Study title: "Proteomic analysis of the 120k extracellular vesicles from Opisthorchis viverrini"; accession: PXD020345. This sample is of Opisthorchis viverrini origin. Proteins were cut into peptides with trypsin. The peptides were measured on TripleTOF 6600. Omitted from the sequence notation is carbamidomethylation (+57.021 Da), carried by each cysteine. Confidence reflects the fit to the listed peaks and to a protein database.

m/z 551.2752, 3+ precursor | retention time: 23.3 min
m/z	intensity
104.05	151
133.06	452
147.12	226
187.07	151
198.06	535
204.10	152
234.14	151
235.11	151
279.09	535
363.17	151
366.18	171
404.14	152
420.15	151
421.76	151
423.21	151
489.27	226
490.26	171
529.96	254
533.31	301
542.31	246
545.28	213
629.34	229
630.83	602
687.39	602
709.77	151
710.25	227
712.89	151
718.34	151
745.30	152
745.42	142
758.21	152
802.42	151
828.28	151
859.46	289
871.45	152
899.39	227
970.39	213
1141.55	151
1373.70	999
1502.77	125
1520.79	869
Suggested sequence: MM(ox)ISLLQANRDESK [tentative]; M(ox)MISLLQANRDESK [doubtful]
Protein: Annexin (T265_12643, A0A075AJG1) | Residues: 337-350 | Protein's organism: Opisthorchis viverrini
Matched peaks (first sequence):
- 104.05: imm M
- 147.12: y1
- 234.14: y2
- 279.09: b2
- 363.17: y3
- 366.18: y6-17^2
- 545.28: precursor-18^3
- 630.83: y11^2
- 687.39: y12^2
- 1373.70: y12
- 1502.77: y13-18
- 1520.79: y13